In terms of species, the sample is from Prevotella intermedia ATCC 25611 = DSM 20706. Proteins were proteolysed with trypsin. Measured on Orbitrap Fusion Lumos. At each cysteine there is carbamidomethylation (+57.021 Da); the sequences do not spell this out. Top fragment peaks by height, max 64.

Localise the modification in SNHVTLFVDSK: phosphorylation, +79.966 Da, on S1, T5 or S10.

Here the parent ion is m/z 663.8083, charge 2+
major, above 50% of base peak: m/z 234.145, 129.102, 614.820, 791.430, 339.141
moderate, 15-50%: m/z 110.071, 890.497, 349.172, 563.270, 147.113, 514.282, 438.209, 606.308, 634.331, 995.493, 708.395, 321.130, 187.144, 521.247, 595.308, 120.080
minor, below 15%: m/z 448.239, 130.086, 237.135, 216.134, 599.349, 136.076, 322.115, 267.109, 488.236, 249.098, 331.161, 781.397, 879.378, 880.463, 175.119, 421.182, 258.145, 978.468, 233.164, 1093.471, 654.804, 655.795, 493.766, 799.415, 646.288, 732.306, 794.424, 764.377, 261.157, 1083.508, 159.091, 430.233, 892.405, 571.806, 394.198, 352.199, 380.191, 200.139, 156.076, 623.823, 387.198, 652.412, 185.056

SNHVT[Phospho]LFVDSK, modified at T5. b3 at 339.141, b4 at 438.209 and y9++ at 563.270 can be matched with the modification on T5, but not with it on S1. Judged by y2 at 234.145, y3 at 349.172 and y6 at 708.395, the fit is to T5 and not to S10.

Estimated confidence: 0.99
Assigned peaks: 110.071 is immonium H; 120.080 is immonium F; 129.102 is y1-H2O; 130.086 is y1-NH3; 147.113 is y1; 185.056 is b2-NH3; 216.134 is y2-H2O; 234.145 is y2; 237.135 is HV internal; 321.130 is b3-H2O; 322.115 is b3-NH3; 331.161 is y3-H2O; 339.141 is b3; 349.172 is y3; 421.182 is b4-NH3; 430.233 is y4-H2O; 438.209 is b4; 448.239 is y4; 514.282 is y9-H3PO4++; 521.247 is b5-H3PO4; 563.270 is y9++; 595.308 is y5; 614.820 is precursor-H3PO4++; 634.331 is b6-H3PO4; 654.804 is precursor-H2O++; 708.395 is y6; 732.306 is b6; 781.397 is b7-H3PO4; 791.430 is y7-H3PO4; 879.378 is b7; 880.463 is b8-H3PO4; 890.497 is y8-H3PO4; 995.493 is b9-H3PO4; 1093.471 is b9